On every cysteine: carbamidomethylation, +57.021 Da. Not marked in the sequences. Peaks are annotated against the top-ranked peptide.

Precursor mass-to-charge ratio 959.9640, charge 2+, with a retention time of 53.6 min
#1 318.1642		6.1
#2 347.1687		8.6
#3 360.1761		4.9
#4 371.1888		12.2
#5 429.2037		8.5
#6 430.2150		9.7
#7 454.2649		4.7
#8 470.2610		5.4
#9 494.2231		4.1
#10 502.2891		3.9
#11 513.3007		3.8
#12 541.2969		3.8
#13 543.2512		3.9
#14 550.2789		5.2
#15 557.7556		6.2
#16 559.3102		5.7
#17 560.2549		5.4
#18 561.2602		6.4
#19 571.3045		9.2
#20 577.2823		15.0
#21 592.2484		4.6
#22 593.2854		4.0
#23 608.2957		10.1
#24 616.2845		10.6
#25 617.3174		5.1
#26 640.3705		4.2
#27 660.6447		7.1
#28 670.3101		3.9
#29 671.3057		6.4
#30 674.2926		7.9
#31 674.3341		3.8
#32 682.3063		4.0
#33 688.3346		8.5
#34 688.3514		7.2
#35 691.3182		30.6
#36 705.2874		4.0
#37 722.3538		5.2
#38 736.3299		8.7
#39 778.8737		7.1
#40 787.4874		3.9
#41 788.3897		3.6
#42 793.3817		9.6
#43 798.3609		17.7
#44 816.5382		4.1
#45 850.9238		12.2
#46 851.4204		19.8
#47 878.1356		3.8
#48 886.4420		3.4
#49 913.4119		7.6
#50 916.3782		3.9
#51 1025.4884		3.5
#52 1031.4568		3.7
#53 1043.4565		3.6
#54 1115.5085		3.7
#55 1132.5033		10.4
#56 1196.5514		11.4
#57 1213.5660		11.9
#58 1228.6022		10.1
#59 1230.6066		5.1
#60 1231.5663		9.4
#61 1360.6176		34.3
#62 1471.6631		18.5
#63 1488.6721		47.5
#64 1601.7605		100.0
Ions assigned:
y3 +VAE: 318.16
y5 +QL: 559.31
y6 +E: 688.35
y11: 1228.60
b3 +QAF: 347.17
b5 +VM: 577.28
b6 +N: 691.32
b9 +PDQ: 1031.46
b10 +T: 1132.50
b11 +V: 1231.57
b12 +E: 1360.62
b13 +Q: 1488.67
b14 +L: 1601.76
y5-H2O: 541.30
b5-NH3: 560.25
b6-NH3: 674.29
b11-H2O: 1213.57
b13-NH3: 1471.66
int(EQL): 371.19
int(VEQL): 470.26
Best match: QAFVMNPDQTVEQLVAE (prob. 99%)
Elemental formula: C83H131N21O29S
Matched intensity: 55%
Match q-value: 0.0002
Protein: Elongation factor Ts (tsf, B8GWS2)
Observed mass: 1917.913 Da
Termini: one end was not made by the enzyme
Order not fixed by the main ion series: Q1-F3, V4-M5, P7-Q9, V15-E17

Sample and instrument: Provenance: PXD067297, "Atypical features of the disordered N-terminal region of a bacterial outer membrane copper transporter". Organism(s): Caulobacter vibrioides NA1000. Digestion enzyme: trypsin. Instrument | timsTOF Pro.